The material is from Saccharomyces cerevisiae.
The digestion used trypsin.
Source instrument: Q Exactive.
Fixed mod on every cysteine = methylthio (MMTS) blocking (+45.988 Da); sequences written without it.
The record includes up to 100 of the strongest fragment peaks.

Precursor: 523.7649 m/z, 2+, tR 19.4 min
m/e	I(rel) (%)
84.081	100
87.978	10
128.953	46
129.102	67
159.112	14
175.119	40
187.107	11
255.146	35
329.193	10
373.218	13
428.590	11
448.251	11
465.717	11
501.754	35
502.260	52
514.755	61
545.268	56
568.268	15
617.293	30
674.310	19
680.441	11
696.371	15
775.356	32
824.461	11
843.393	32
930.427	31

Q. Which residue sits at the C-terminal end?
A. That is arginine (R).

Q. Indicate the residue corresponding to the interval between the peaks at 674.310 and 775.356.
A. Taking the difference yields 101.046, in agreement with threonine (T), residue mass 101.048.

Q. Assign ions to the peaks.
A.
precursor-H2O++ 514.755
b5 545.268
y4 502.260
y1 175.119
y2-NH3 255.146
b7 775.356
y7-NH3 843.393
y8-NH3 930.427
y5 617.293
b6 674.310
a2 159.112
y3 373.218
y8-NH3++ 465.717
b2 187.107

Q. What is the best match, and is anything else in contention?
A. VSSRDETPR, probability 0.99